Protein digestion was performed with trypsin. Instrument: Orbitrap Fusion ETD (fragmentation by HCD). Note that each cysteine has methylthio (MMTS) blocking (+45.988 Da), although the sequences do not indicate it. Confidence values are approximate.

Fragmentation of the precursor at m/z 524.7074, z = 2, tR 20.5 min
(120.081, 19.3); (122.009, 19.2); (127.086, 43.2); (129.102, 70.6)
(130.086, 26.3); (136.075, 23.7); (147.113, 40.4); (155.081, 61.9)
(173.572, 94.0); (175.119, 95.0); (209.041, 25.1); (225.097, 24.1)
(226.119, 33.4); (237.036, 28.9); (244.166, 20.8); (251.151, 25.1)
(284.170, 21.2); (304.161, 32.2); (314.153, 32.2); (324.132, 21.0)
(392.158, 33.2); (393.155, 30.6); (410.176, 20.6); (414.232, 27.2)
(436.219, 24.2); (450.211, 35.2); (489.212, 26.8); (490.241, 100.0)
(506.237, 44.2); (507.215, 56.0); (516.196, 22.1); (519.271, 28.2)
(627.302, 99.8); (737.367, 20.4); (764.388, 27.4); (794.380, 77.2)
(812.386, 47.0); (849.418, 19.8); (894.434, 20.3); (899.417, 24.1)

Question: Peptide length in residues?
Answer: The peptide is 8 residues long.

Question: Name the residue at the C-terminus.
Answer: R = arginine.

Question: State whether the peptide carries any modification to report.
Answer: Nope.

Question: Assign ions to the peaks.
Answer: 175.119 y(1), 304.161 y(2), 490.241 y(3), 627.302 y(4), 314.153 y(4)^2, 812.386 y(6), 899.417 y(7), 450.211 y(7)^2, 237.036 b(2), 794.380 y(6)-H2O, 122.009 a(1), 209.041 a(2), 516.196 precursor-NH3^2, 410.176 int. SGQH

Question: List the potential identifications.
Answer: CSGQHWER - firm

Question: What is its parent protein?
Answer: Stromal cell-derived factor 2-like protein 1 (Sdf2l1, Q9ESP1), residues 149 to 156.